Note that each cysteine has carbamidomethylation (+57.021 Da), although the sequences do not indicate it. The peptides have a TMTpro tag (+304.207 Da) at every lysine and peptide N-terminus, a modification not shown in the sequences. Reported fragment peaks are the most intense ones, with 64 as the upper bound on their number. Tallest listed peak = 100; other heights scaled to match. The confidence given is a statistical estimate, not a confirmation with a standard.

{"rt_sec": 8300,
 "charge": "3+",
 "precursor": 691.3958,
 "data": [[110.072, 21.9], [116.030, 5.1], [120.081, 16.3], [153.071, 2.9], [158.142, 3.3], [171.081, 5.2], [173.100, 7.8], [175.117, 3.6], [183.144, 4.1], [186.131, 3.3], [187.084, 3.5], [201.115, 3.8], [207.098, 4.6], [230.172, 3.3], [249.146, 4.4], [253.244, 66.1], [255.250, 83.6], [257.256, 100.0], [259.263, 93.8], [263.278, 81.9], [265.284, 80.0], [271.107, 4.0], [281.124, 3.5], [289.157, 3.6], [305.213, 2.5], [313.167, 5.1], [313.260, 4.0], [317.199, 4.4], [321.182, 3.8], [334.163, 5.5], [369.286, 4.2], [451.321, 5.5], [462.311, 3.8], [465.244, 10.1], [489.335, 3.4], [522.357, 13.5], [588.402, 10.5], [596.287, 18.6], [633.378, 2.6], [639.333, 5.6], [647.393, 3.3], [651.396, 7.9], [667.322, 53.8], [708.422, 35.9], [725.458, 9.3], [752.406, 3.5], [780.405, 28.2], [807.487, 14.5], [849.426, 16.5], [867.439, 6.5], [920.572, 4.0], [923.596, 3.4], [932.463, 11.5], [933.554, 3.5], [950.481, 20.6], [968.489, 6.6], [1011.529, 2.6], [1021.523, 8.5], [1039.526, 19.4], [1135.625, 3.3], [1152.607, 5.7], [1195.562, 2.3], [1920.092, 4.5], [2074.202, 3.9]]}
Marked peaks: y1 +K (451.321), y2 +A (522.357), y3 +E (651.396), y4 +G (708.422), y5 +V (807.487), y6 +L (920.572), b1 +C (465.244), b2 +M (596.287), b3 +A (667.322), b4 +L (780.405), b5 +S (867.439), b6 +T (968.489), b7 +A (1039.526), b8 +I (1152.607), y3-H2O++ (317.199), b5-H2O (849.426), b6-H2O (950.481), b7-H2O (1021.523), a3 (639.333), a7 (1011.529), intact tag (305.213)
Peptide: CMALSTAILVGEAK, 99%
Chemical formula: C78[13C]14H160N18[15N]4O26S2
Calculated monoisotopic mass: 2071.1667 Da
Mass error: -0.5 ppm
Matched intensity: 29%
Residues the ladder does not order: none

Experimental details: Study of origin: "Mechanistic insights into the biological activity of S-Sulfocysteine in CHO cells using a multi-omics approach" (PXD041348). Sample origin: Cricetulus griseus. Proteins were digested with trypsin. Acquired on timsTOF Pro.